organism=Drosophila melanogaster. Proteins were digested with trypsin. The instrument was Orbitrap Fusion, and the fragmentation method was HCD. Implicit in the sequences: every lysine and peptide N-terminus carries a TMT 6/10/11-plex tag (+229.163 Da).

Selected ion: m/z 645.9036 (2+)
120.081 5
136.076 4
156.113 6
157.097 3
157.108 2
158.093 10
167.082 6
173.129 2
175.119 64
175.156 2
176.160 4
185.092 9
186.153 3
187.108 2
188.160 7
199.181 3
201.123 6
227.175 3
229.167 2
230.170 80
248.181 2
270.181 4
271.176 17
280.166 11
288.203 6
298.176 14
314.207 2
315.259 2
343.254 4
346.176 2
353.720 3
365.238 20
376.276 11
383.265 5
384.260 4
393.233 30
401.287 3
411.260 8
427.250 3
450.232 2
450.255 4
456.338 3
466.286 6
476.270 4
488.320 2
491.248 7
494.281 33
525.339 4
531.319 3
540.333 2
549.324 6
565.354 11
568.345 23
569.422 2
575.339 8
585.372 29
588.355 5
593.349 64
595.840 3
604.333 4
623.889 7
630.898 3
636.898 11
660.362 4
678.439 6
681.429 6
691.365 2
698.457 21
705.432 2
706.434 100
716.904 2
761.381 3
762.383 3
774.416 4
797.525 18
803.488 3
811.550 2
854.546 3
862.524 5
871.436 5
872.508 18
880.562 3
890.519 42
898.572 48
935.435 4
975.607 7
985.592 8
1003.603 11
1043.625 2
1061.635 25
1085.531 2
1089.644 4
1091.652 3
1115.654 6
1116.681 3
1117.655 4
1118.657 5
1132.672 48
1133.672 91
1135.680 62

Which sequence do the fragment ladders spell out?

Given a precursor m/z of 645.9036 and a charge of 2+, the neutral mass equals 1289.793 Da.

Reading the y ions from the C-terminus, with water plus a proton (19.018) as the start:
y1 175.119: +156.101 = R
y2 288.203: +113.084 = L/I
y3 401.287: +113.084 = L/I
y4 488.320: +87.033 = S
y5 585.372: +97.052 = P
y6 698.457: +113.085 = L/I
y7 797.525: +99.068 = V
y8 898.572: +101.047 = T
Going from the last y ion to the whole peptide (MH+): 392.23 = Y with the terminal +229.16

b series, reading in from the N-terminus, initial value a proton (1.007):
b1 393.233: +392.226 = Y with the terminal +229.16
b2 494.281: +101.048 = T
b3 593.349: +99.068 = V
b4 706.434: +113.085 = L/I
b5 803.488: +97.054 = P
b6 890.519: +87.031 = S
b7 1003.603: +113.084 = L/I
b8 1116.681: +113.078 = L/I
Difference between MH+ less water and the last b ion: 156.11 = R

The matched peptide is YTVLPSILR, calculated mass 1289.791 Da. Telling L from I takes more than these masses.

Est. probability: 99%
Annotated peaks:
| m/z | ion |
|---|---|
| 706.434 | b4 |
| 230.170 | tag ion |
| 175.119 | y1 |
| 593.349 | b3 |
| 898.572 | y8 |
| 890.519 | b6 |
| 494.281 | b2 |
| 393.233 | b1 |
| 585.372 | y5 |
| 568.345 | y5-NH3 |
| 698.457 | y6 |
| 365.238 | a1 |
| 872.508 | b6-H2O |
| 797.525 | y7 |
| 271.176 | y2-NH3 |
| 298.176 | int. LPS |
| 1003.603 | b7 |
| 636.898 | precursor-H2O++ |
| 565.354 | a3 |
| 280.166 | int. LPS-H2O |
| 158.093 | y1-NH3 |
| 185.092 | int. PS |
| 411.260 | int. TVLP |
| 985.592 | b7-H2O |
| 575.339 | b3-H2O |
| 975.607 | a7 |
| 678.439 | a4 |
| 167.082 | int. PS-H2O |
| 288.203 | y2 |
| 201.123 | int. TV |
| 681.429 | y6-NH3 |
| 466.286 | a2 |
| 862.524 | a6 |
| 136.076 | Imm-Y |
| 476.270 | b2-H2O |
| 384.260 | y3-NH3 |
| 401.287 | y3 |
| 803.488 | b5 |
| 1116.681 | b8 |
| 227.175 | int. IL |
| 880.562 | y8-H2O |
| 157.097 | int. PS-CO |
| 199.181 | int. IL-CO |
| 173.129 | int. TV-CO |
| 314.207 | int. TVL |
| 488.320 | y4 |
| 157.108 | y1-H2O |